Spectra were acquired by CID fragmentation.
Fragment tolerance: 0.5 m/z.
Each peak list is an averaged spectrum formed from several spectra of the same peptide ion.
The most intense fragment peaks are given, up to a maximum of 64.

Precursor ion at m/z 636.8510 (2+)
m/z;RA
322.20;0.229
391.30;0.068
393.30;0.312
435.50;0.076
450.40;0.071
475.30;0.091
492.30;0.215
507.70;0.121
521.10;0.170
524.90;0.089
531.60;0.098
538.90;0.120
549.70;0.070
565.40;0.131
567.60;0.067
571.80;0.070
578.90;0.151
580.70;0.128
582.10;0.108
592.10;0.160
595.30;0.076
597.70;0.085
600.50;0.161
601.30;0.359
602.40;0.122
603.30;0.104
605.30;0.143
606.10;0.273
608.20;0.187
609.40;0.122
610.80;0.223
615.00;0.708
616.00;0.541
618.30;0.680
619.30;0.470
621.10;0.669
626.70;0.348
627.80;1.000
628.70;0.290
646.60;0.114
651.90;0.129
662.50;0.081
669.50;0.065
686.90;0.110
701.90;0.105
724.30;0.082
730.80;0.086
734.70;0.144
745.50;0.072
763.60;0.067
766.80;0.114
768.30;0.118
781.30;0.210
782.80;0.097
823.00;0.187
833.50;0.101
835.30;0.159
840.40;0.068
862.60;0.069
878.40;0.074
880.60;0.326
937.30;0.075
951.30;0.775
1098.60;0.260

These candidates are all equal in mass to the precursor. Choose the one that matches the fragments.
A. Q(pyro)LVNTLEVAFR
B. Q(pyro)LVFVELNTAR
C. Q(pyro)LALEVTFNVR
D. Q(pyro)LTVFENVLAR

Q(pyro)LVNTLEVAFR, option A. The counts of b and y ions that match are 14 for A, 3 for B, 2 for C and 2 for D.

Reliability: 99%
Labelled peaks: [(627.80, "p-H2O++"), (951.30, "b9+"), (621.10, "y5+"), (880.60, "b8+"), (393.30, "y3+"), (1098.60, "b10+"), (322.20, "y2+"), (492.30, "y4+"), (781.30, "b7+"), (835.30, "y7+"), (475.30, "y4-NH3+ or y8++"), (524.90, "y9++"), (862.60, "b8-H2O+"), (763.60, "b7-H2O+")]